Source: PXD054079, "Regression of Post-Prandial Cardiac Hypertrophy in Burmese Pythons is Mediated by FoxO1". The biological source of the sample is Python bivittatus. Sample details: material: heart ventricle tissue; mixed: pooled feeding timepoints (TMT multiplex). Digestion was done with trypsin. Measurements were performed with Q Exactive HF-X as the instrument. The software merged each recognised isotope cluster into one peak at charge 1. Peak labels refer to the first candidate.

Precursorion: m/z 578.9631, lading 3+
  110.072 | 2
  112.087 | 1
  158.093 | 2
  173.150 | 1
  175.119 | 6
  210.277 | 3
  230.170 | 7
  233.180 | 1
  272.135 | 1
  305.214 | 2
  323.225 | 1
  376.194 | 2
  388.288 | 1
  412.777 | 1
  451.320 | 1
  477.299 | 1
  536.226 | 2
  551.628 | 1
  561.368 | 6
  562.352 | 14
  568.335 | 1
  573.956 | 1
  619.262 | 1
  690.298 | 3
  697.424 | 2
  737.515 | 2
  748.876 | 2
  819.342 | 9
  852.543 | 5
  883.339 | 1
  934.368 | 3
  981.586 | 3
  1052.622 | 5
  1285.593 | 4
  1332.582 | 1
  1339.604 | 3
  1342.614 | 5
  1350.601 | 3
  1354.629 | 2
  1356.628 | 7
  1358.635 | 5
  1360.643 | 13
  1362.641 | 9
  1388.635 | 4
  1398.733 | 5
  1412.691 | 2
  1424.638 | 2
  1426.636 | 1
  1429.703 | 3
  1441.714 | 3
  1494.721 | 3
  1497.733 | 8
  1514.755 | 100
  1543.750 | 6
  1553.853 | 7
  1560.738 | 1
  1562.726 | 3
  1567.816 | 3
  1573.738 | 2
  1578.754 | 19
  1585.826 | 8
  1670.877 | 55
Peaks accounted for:
mz,ion
175.12,y1 +R
376.19,y3 +SN
536.23,y4 +C[Carbamidomethyl]
883.34,y7 +EAM[Oxidation]
737.52,b1 +[TMTpro]-K[TMTpro]
852.54,b2 +D
981.59,b3 +E
1052.62,b4 +A
158.09,y1-17
272.14,y2-17
619.26,y5-64
690.30,y6-64
819.34,y7-64
934.37,y8-64
1429.70,b7-17
1543.75,b8-17
112.09,imm(R-17)
305.21,cleaved tag
Candidate: [TMTpro]-K[TMTpro]DEAM[Oxidation]C[Carbamidomethyl]SNR
Est. probability: 0.90
Close rivals: none
Modifications: a TMTpro tag on the N-terminus, a TMTpro tag on K1, oxidation on M5 and carbamidomethylation on C6 | Monoisotopic mass: 1733.8686 Da | Bonds covered: 7 of 8 | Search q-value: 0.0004 | Organism: Python bivittatus | Neutral mass: 1733.867 Da